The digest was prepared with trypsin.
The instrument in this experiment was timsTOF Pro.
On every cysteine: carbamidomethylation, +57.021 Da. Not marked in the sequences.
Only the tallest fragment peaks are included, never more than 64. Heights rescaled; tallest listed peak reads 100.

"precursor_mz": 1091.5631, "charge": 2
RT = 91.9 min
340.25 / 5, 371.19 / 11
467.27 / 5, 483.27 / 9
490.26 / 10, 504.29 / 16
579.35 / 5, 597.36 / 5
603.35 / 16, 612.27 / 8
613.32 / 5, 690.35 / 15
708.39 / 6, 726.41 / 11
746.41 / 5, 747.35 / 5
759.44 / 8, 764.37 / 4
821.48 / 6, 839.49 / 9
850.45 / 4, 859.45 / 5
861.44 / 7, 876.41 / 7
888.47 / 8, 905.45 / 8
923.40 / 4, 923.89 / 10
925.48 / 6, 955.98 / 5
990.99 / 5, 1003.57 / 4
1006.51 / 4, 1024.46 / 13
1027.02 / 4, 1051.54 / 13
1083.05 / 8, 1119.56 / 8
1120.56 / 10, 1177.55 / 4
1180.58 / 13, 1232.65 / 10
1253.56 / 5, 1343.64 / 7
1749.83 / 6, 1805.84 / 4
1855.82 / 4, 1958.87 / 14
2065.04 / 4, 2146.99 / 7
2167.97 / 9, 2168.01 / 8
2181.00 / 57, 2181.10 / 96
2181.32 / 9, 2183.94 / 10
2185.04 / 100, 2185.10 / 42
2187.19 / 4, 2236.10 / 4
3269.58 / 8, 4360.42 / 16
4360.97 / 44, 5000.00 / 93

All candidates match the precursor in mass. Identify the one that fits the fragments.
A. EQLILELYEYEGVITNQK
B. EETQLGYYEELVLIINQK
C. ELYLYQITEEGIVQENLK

A - EQLILELYEYEGVITNQK.

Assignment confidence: confident, 99%
Fragment ions:
603.35  y5+
1180.58  y10+
1051.54  y9+
371.19  b3+
726.41  b6+
490.26  y4+
839.49  b7+
888.47  y8+
1083.05  p-NH3++
759.44  y7+
1343.64  y11+
821.48  b7-H2O+
708.39  b6-H2O+
597.36  b5+
579.35  b5-H2O+